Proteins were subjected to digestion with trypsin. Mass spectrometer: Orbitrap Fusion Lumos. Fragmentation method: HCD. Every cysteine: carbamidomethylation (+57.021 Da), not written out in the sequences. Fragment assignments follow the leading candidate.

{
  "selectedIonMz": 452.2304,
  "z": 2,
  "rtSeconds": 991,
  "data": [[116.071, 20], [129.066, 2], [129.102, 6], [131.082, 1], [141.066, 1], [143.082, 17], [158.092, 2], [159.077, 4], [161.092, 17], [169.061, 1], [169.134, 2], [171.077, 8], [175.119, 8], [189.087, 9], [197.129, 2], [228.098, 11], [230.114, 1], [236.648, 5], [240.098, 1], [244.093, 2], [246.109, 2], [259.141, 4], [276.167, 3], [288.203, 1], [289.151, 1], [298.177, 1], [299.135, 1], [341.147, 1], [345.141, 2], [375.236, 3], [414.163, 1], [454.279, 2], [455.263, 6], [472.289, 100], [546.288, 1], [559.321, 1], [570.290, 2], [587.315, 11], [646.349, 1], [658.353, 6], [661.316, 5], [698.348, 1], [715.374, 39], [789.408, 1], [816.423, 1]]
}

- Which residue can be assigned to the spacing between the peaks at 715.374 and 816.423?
  That is a gap of 101.049, so it matches threonine (T) (residue mass 101.048).

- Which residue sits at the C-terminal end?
  Residue: arginine (R).

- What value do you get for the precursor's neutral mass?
  902.446 Da, from (m/z − 1.00728) × 2.

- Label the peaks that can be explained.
  175.119: y_1; 472.289: y_4; 236.648: y_4++; 587.315: y_5; 715.374: y_6; 816.423: y_7; 189.087: b_2; 158.092: y_1-NH3; 454.279: y_4-H2O; 455.263: y_4-NH3; 570.290: y_5-NH3; 698.348: y_6-NH3; 171.077: b_2-H2O; 299.135: b_3-H2O; 414.163: b_4-H2O; 161.092: a_2; 289.151: a_3; 230.114: internal TQ; 244.093: internal QD; 298.177: internal SLP; 345.141: internal TQD

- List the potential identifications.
  1) STQDSLPR	95%

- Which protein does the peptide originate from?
  Putative uncharacterized protein FLJ32790 (Q96M66), residues 5 to 12.